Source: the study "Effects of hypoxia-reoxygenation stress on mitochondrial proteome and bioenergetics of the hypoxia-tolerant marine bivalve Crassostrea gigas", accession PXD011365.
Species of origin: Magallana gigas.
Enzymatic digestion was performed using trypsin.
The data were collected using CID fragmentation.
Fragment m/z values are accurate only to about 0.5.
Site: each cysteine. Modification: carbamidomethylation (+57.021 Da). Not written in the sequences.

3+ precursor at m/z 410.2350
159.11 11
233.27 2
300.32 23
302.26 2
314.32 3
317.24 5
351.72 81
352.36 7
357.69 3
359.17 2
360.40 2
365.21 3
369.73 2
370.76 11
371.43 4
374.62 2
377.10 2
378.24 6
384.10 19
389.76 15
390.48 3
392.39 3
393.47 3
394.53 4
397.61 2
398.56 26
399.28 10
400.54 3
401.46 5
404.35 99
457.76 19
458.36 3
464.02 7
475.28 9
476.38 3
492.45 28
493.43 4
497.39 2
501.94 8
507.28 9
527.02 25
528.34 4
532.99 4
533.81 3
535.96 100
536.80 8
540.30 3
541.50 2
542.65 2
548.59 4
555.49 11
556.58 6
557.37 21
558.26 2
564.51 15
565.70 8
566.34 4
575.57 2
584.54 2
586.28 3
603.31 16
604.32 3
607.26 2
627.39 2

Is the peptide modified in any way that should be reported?
Negative.

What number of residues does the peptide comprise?
Its length is 13 residues.

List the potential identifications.
TGSGGKPGEVVIK
Posterior probability: 99%

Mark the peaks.
535.96 = y11++, 404.35 = prec-H2O+++, 351.72 = y11-H2O+++, 492.45 = y10++, 527.02 = y11-H2O++, 564.51 = y12++, 555.49 = y12-H2O++, 159.11 = b2, 458.36 = y4, 359.17 = y3

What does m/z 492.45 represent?
Identity of m/z 492.45: y10++ - the last 10 residues (GGKPGEVVIK), charge 2+.

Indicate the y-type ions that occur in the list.
y3, y4, y10, y11 and y12.